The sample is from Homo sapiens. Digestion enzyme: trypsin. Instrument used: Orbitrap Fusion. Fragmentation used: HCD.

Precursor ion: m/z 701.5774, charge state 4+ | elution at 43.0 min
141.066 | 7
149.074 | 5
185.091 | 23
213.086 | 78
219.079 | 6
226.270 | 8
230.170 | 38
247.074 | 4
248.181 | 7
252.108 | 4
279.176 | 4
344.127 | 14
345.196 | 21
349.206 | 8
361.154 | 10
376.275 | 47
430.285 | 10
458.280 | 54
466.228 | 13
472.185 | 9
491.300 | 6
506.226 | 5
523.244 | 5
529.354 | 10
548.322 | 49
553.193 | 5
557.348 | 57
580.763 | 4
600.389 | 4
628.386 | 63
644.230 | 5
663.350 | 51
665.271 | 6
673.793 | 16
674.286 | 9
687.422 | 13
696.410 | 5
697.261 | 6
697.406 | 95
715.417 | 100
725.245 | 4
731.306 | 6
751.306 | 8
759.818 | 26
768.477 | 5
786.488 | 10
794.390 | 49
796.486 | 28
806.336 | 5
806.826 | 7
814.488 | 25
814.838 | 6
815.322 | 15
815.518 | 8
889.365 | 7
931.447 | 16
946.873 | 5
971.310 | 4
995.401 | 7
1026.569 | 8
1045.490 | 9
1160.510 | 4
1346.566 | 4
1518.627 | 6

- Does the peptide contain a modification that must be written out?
  Yes, specifically a TMT 6/10/11-plex tag on the N-terminus and a TMT 6/10/11-plex tag on K22.

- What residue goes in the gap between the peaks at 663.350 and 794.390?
  Subtraction gives 131.040, which matches the residue mass of methionine (M) (131.040).

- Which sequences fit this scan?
  [TMT6plex]-DLVASVPDMQGDGEDNHMDGDK[TMT6plex], 99%

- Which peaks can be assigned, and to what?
  715.417 (b_5), 697.406 (b_5-18), 213.086 (int PD), 628.386 (b_4), 557.348 (b_3), 458.280 (b_2), 663.350 (y_4), 548.322 (y_3), 794.390 (y_5), 376.275 (y_1), 230.170 (tag ion), 759.818 (y_12^2), 814.488 (b_6), 185.091 (int PD-28), 345.196 (b_1), 931.447 (y_6), 673.793 (y_10^2), 344.127 (int PDM), 466.228 (y_6^2), 687.422 (a_5), 430.285 (a_2), 529.354 (a_3), 786.488 (a_6), 1045.490 (y_7), 472.185 (int PDMQ), 1026.569 (b_8), 751.306 (y_12-17^2), 889.365 (y_14^2), 995.401 (y_16^2), 814.838 (y_13-18^2), 1518.627 (y_12), 219.079 (int DM-28), 731.306 (y_11^2), 491.300 (y_2), 523.244 (y_7^2), 644.230 (int PDMQGD), 946.873 (y_15^2), 247.074 (int DM), 1160.510 (y_8), 252.108 (int NH), 580.763 (y_8^2), 600.389 (a_4)

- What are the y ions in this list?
  y1, y2, y3, y4, y5, y6, y7, y8, y10, y11, y12, y14, y15 and y16.

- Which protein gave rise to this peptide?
  Dr1-associated corepressor (DRAP1, Q14919), residues 85 to 106.

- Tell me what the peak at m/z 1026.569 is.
  The peak at m/z 1026.569 belongs to b_8, i.e. the first 8 residues (DLVASVPD), charge 1+.

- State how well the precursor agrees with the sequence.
  The theoretical m/z is 701.5783, which gives an error of -1.3 ppm.